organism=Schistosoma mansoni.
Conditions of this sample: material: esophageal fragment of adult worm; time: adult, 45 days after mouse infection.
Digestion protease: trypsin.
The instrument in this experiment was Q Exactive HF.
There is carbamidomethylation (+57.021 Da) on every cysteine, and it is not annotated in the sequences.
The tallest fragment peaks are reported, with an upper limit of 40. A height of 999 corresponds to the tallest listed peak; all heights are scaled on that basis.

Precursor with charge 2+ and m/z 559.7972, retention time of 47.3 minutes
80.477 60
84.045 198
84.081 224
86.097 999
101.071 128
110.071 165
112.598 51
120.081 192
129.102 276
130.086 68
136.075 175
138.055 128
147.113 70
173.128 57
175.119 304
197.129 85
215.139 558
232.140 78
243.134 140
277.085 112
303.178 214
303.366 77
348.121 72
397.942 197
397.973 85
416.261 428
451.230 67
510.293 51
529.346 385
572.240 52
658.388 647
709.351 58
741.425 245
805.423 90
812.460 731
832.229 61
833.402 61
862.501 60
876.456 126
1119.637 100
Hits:
1. EIAM[+15.9949]EILAGR, probability 0.99
Chemical formula: C47H83N13O16S | Theoretical neutral mass: 1117.5801 Da | Precursor mass error: -0.3 ppm | Intensity explained: 68% | Observed mass: 1117.580 Da | Order taken from the database: E1-I2
Identified fragments: {"86.097": "L/I immonium", "812.460": "y8-CH4SO", "658.388": "y6", "215.139": "a2", "416.261": "y4", "529.346": "y5", "175.119": "y1", "741.425": "y7-CH4SO", "303.178": "y3", "84.045": "E-H2O immonium", "243.134": "b2", "876.456": "y8", "277.085": "M[+15.9949]E internal", "805.423": "y7", "232.140": "y2", "348.121": "AM[+15.9949]E internal", "572.240": "b5-H2O"}